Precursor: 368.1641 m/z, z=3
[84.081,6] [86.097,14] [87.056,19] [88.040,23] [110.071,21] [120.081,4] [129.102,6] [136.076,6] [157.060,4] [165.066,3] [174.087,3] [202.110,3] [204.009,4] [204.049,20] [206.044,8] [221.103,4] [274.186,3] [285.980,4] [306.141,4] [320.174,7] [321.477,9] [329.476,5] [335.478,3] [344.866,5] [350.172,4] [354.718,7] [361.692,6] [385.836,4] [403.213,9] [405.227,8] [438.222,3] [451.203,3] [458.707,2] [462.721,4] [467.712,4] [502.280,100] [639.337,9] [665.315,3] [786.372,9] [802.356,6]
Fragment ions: y2 +RV (274.19), y3 +M (405.23), y4 +P (502.28), y5 +H (639.34), y5^2+ (320.17), y6 +M(ox) (786.37), y7^2+ +D (451.20), a1 (87.06), a2 (174.09), imm(D) (88.04), imm(H) (110.07)
Peptide call: NSDM(ox)HPMRV
Reliability: secure, 99%
Formula: C43H71N15O15S2 | Protein match: Serine/threonine-protein kinase 26 (STK26, Q9P289) | Species: Homo sapiens

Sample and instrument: Sample species: Homo sapiens. Conditions of this sample: extract: MHC class I immunoprecipitated peptides. Data were acquired on peptides that had not been treated with a protease. Instrument: orbitrap.